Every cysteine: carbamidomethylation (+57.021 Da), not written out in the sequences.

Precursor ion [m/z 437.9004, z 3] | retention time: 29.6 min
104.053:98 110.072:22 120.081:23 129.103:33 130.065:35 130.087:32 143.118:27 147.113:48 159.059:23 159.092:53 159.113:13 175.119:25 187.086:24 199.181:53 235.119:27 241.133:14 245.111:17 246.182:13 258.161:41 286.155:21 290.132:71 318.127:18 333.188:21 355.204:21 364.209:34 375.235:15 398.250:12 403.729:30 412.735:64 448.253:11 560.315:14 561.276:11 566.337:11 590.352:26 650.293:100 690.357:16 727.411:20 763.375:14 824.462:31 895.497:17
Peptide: MWVAPHTGSVVK [99%]
Chemical formula: C60H94N16O15S | Monoisotopic mass: 1310.6805 Da | Precursor mass error: -0.9 ppm | Cleavages seen: 7 of 11 | From protein: Peptidase (FRAAL0640, Q0RSY9) | Residues: 294-305 | Neutral mass: 1310.679 Da
Assigned peaks: 147.113 [y(1)], 246.182 [y(2)], 590.352 [y(6)], 727.411 [y(7)], 364.209 [y(7)++], 824.462 [y(8)], 412.735 [y(8)++], 895.497 [y(9)], 448.253 [y(9)++], 318.127 [b(2)], 129.103 [y(1)-H2O], 130.087 [y(1)-NH3], 355.204 [y(7)-H2O++], 403.729 [y(8)-H2O++], 290.132 [a(2)], 235.119 [int(PH)], 258.161 [int(WV-CO)], 286.155 [int(WV)], 104.053 [imm(M)], 110.072 [imm(H)], 159.092 [imm(W)]

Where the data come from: Taxon: Frankia alni ACN14a. Sample conditions: strain: ACN14a. The digest was prepared with trypsin. The data come from Q Exactive.